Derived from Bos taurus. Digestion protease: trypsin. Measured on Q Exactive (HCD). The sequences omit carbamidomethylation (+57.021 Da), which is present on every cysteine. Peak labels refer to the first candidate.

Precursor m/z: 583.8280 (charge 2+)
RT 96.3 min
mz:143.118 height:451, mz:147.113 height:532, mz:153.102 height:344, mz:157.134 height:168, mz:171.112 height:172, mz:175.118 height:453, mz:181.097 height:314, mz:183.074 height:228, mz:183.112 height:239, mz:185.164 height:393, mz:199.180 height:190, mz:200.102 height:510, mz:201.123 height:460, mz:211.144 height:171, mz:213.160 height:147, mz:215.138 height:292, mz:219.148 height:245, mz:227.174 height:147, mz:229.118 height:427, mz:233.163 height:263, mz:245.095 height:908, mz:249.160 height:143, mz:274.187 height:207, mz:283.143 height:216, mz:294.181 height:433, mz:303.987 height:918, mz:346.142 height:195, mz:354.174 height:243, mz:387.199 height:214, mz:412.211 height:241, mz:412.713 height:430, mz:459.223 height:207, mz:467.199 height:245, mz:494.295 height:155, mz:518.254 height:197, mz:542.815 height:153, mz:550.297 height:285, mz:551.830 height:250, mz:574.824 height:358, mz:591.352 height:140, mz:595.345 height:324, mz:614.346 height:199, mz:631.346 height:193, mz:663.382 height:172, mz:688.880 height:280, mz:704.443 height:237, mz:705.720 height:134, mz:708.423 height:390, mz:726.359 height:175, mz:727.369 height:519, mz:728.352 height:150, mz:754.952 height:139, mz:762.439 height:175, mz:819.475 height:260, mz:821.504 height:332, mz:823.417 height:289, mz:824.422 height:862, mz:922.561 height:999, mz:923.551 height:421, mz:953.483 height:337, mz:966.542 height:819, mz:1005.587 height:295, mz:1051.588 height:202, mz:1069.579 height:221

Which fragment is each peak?
ion	m/z
y8	922.561
b2	245.095
y1	147.113
y2	294.181
y6	708.423
precursor-H2O^2+	574.824
y7	821.504
y5	595.345
b2-CH4SO	181.097
y9-CH4SO	1005.587
precursor-CH4SO^2+	551.830
y9	1069.579
b4	459.223
y9-H2O	1051.588
b3	346.142
y4	494.295

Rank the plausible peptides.
PM[+15.9949]TLLTSLFK
P(correct): 0.95

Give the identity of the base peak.
The peak at m/z 922.561 is assigned to y8, which represents the last 8 residues (TLLTSLFK), charge 1+.